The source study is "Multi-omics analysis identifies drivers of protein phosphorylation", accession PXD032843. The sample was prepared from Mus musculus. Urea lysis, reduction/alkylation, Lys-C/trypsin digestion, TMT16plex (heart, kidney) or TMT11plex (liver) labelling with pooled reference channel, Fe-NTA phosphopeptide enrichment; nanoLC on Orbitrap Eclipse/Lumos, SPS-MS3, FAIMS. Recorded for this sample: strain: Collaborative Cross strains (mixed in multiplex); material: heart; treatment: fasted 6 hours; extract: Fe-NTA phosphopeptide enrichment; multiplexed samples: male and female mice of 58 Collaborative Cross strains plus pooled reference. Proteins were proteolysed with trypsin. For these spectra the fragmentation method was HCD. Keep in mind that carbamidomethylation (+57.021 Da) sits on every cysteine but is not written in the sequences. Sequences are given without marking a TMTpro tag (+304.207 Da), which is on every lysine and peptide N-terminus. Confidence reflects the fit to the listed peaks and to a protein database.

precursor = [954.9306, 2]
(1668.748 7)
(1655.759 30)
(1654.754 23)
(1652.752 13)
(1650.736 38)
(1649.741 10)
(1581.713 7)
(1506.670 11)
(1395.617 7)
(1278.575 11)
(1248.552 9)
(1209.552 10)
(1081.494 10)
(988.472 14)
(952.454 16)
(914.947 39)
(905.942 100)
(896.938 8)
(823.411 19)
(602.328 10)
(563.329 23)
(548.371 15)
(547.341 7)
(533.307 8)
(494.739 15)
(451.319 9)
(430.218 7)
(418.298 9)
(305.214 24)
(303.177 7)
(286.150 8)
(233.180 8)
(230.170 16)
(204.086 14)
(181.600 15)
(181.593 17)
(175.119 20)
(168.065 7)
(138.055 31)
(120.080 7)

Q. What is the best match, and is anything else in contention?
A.
#1 PMS[+79.9663]QEEMEFIQR (0.99)

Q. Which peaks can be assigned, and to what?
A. p-H3PO4^2+ at 905.942; intact tag at 305.214; y4 at 563.329; y1 at 175.119; y6 at 823.411; y7 at 952.454; b6-H3PO4 at 988.472; y10-H3PO4 at 1278.575; y9 at 1209.552; b3-H3PO4 at 602.328; y8 at 1081.494; b8-H3PO4 at 1248.552; y2-NH3 at 286.150; b2 at 533.307; y2 at 303.177; F immonium at 120.080; b9-H3PO4 at 1395.617